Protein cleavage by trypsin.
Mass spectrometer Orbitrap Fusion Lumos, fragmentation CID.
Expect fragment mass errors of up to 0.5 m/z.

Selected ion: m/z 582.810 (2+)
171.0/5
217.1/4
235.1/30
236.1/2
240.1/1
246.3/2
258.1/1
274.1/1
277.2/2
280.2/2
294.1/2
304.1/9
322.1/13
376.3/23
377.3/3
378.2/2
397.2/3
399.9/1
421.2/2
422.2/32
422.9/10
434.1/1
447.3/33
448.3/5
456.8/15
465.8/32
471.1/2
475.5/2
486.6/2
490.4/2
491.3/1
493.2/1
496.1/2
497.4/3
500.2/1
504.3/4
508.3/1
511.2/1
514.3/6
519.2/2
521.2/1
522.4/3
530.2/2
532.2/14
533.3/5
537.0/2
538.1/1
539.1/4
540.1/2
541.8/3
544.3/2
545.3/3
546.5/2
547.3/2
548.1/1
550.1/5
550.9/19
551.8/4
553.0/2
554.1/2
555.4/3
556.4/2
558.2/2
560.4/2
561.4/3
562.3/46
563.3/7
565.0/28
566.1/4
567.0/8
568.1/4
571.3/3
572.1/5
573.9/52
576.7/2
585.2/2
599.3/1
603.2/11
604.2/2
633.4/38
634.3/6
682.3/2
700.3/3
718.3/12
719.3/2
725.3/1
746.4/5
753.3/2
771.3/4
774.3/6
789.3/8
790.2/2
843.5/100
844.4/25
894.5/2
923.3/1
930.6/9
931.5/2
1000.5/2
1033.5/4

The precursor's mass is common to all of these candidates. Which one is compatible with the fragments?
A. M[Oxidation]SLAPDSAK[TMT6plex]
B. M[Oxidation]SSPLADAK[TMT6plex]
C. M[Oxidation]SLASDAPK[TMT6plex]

Option B. Per candidate, the matched b and y ions number 8 for A, 15 for B and 7 for C.

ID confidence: 0.99
What each peak is: y1 (376.3) | y2 (447.3) | y3 (562.3) | y4 (633.4) | y5 (746.4) | y6 (843.5) | y6++ (422.2) | y7 (930.6) | y7++ (465.8) | b2 (235.1) | b3 (322.1) | b5 (532.2) | b6 (603.2) | b7 (718.3) | b8 (789.3) | y3-NH3 (545.3) | y7-H2O++ (456.8) | b2-H2O (217.1) | b3-H2O (304.1) | b5-H2O (514.3) | b6-H2O (585.2) | b7-H2O (700.3) | b8-H2O (771.3) | p-H2O++ (573.9) | y1 iso1 (377.3) | y2 iso1 (448.3) | b5 iso1 (533.3) | y3 iso1 (563.3) | b6 iso1 (604.2) | y4 iso1 (634.3) | b7 iso1 (719.3) | b8 iso1 (790.2) | y6 iso1 (844.4) | y7 iso1 (931.5)